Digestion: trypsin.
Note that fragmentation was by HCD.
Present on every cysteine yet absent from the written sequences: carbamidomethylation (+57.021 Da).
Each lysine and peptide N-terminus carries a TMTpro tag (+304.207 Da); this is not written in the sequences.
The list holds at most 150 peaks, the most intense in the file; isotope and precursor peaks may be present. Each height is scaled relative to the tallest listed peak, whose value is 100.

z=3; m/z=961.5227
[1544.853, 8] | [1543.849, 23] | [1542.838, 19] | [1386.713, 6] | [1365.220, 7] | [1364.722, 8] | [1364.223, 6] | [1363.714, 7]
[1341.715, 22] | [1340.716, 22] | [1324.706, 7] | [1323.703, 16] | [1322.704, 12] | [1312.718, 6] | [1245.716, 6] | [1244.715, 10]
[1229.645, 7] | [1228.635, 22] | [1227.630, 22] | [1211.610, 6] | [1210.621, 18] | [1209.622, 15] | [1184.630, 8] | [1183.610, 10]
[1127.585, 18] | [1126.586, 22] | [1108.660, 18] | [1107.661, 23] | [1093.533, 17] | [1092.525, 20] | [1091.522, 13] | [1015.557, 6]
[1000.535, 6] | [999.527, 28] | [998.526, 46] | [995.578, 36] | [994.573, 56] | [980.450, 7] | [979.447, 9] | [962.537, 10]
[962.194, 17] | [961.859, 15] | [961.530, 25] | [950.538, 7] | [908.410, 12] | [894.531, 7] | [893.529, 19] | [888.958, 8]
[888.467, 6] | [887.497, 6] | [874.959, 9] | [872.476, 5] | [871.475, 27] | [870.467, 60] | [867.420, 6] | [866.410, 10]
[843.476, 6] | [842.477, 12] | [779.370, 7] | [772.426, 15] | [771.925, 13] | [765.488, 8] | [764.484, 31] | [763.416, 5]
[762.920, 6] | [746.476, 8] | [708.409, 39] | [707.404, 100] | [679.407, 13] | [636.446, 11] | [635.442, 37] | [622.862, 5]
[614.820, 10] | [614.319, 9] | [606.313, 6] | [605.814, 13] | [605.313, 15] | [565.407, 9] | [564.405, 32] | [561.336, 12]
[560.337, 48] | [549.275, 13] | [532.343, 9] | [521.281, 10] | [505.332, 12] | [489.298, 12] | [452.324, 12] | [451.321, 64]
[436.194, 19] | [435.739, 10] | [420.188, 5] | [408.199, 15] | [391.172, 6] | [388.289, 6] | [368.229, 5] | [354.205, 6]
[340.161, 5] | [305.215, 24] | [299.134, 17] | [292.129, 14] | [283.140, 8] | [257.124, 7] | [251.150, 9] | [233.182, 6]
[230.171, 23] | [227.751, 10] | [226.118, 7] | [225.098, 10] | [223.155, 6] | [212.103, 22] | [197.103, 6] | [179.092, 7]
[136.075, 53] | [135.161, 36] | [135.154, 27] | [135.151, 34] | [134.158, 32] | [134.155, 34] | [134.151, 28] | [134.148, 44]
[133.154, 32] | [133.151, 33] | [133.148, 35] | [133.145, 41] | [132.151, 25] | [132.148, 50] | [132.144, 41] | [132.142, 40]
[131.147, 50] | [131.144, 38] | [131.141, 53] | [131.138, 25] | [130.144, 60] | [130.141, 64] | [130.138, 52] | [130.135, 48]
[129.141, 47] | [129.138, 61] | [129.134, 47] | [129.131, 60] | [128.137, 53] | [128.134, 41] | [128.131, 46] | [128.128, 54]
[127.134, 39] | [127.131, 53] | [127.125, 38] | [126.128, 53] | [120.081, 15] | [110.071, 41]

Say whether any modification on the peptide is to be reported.
The answer is no.

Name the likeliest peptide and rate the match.
PSAFYQQTLPNSHLTEEALK, probability 0.99

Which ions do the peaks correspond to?
451.32 y1
564.41 y2
635.44 y3
764.48 y4
893.53 y5
994.57 y6
1107.66 y7
1244.72 y8
622.86 y8++
1542.84 y11
771.93 y11++
489.30 b2
560.34 b3
707.40 b4
870.47 b5
998.53 b6
1126.59 b7
1227.63 b8
1340.72 b9
746.48 y4-H2O
762.92 y11-H2O++
1209.62 b8-H2O
1322.70 b9-H2O
532.34 a3
679.41 a4
842.48 a5
1312.72 a9
197.10 internal-SH-CO
212.10 internal-PN
223.16 internal-HL-CO
225.10 internal-SH
251.15 internal-HL
257.12 internal-QQ
292.13 internal-YQ
299.13 internal-PNS
420.19 internal-YQQ
436.19 internal-PNSH
549.28 internal-PNSHL
110.07 immonium H
120.08 immonium F
136.08 immonium Y
305.22 tag ion
126.13 tag reporter
127.13 tag reporter
127.13 tag reporter
127.13 tag reporter
128.13 tag reporter
128.13 tag reporter
128.13 tag reporter
128.14 tag reporter
129.13 tag reporter
129.13 tag reporter
129.14 tag reporter
129.14 tag reporter
130.14 tag reporter
130.14 tag reporter
130.14 tag reporter
130.14 tag reporter
131.14 tag reporter
131.14 tag reporter
131.14 tag reporter
131.15 tag reporter
132.14 tag reporter
132.14 tag reporter
132.15 tag reporter
132.15 tag reporter
133.15 tag reporter
133.15 tag reporter
133.15 tag reporter
133.15 tag reporter
134.15 tag reporter
134.15 tag reporter
134.16 tag reporter
134.16 tag reporter
135.15 tag reporter
135.15 tag reporter
135.16 tag reporter
452.32 y1 13C
561.34 b3 13C
565.41 y2 13C
636.45 y3 13C
708.41 b4 13C
763.42 y11-H2O++ 13C
765.49 y4 13C
772.43 y11++ 13C
843.48 a5 13C
871.48 b5 13C
872.48 b5 13C2
894.53 y5 13C
995.58 y6 13C
999.53 b6 13C
1000.54 b6 13C2
1108.66 y7 13C
1127.59 b7 13C
1210.62 b8-H2O 13C
1228.64 b8 13C
1229.65 b8 13C2
1245.72 y8 13C
1323.70 b9-H2O 13C
1324.71 b9-H2O 13C2
1341.72 b9 13C
1543.85 y11 13C
1544.85 y11 13C2